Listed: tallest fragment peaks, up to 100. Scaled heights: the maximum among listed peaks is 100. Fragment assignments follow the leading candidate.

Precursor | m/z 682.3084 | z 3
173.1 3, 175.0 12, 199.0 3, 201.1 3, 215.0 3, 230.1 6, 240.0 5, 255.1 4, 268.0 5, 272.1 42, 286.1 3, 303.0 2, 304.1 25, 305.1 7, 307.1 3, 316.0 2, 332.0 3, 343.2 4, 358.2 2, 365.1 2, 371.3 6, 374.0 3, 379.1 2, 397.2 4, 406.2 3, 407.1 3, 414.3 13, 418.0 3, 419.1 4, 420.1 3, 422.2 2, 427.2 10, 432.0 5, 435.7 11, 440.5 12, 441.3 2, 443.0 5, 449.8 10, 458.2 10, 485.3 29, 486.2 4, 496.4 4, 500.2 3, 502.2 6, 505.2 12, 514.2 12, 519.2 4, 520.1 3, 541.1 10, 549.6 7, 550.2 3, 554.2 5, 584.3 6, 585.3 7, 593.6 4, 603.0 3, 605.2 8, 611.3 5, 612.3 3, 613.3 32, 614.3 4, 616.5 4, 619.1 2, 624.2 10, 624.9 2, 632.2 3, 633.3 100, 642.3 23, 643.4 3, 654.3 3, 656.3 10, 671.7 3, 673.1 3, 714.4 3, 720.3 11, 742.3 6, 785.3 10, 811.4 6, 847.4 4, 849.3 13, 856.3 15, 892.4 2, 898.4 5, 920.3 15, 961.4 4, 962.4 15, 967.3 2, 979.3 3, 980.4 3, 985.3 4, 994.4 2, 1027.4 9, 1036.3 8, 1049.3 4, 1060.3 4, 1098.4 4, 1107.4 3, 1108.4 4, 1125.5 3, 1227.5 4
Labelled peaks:
ion	m/z
y1	175.0
y2	272.1
y4	458.2
y5	605.2
y6	720.3
y7	849.3
y8	920.3
y9	1049.3
b1	343.2
b2	414.3
b3	485.3
b4	613.3
b5	742.3
b8	1125.5
y2-NH3	255.1
b6-H3PO4	811.4
b6-NH3	892.4
b7-H3PO4	898.4
b7-H3PO4(2+)	449.8
b8-H3PO4	1027.4
b8-H2O	1107.4
b8-H3PO4(2+)	514.2
b12-H2O(2+)	785.3
b3 13C	486.2
First choice: [TMT6plex]-LAAQES[Phospho]SEAEDM[Oxidation]SVPR
Confidence in the match: fairly high
Competing matches: [TMT6plex]-LAAQESS[Phospho]EAEDM[Oxidation]SVPR, very low
Too few site-determining ions to place the modification firmly.
Calculated mass: 2043.9023 Da
Mass error: +0.5 ppm
Bond coverage: 13 of 15
From protein: WASH complex subunit 2C (WASHC2C, Q9Y4E1)
Location: 1048-1063
Taxon: Homo sapiens
Neutral mass: 2043.903 Da
Residues the ladder does not order: S6-S7, S13-V14

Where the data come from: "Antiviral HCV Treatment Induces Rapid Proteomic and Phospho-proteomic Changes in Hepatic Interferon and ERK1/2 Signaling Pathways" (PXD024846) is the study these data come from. Species sampled: Homo sapiens. Lysates reduced, alkylated, methanol/chloroform precipitated, LysC/trypsin digested, TMT10plex labelled, pooled; Fe-NTA phosphopeptide enrichment; nanoLC C18 Orbitrap, SPS-MS3 (HCD) and a second HCD-MS2 ion-trap analysis. Experimental condition: material: liver biopsy; clinical group: chronic hepatitis C virus infection; treatment: before and after direct-acting antiviral therapy mixed in TMT plex. Instrument | Orbitrap Fusion. Fragment m/z values are accurate only to about 0.5.